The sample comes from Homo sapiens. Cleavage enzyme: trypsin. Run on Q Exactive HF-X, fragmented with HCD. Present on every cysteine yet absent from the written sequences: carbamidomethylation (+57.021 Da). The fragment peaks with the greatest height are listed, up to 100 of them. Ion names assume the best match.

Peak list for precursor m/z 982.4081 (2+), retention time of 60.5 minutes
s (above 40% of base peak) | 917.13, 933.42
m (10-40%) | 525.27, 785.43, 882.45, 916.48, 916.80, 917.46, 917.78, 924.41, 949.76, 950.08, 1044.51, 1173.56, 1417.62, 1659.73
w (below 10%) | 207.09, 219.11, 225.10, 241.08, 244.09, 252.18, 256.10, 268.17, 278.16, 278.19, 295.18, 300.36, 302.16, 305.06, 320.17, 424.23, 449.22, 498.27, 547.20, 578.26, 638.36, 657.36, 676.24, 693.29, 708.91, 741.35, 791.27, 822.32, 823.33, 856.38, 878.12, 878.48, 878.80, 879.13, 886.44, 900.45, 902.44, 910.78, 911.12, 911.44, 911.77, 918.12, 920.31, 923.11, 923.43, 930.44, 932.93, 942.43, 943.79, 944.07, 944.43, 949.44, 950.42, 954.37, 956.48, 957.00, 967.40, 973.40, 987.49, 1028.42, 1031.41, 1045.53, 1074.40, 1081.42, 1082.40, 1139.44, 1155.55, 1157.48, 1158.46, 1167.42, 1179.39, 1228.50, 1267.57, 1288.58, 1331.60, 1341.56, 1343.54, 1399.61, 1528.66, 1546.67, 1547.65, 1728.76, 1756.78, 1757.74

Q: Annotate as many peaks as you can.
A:
b2-H3PO4 207.09
int. EN 244.09
y2-NH3 278.16
y2 295.18
b2 305.06
b3-H3PO4 320.17
y3 424.23
b4-H3PO4 449.22
y4 525.27
b4 547.20
b5-H3PO4 578.26
y5 638.36
b5 676.24
b6-H3PO4 693.29
y6 785.43
b6 791.27
b7-H3PO4 822.32
y7-H2O 882.45
y7 900.45
b7 920.31
prec-H3PO4++ 933.42
prec-H2O++ 973.40
y8 987.49
y9 1044.51
b10-H3PO4 1081.42
y10-H2O 1155.55
y10 1173.56
b10 1179.39
y11 1288.58
b12-H3PO4 1341.56
y12-H2O 1399.61
y12 1417.62
y13-H2O 1528.66
y13 1546.67
y14 1659.73
y15-H3PO4 1728.76

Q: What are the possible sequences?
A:
1. HS(+79.97)LEEDEGSDFITENR(+6.02), confident, 99%

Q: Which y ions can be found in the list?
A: y2, y3, y4, y5, y6, y7, y8, y9, y10, y11, y12, y13 and y14.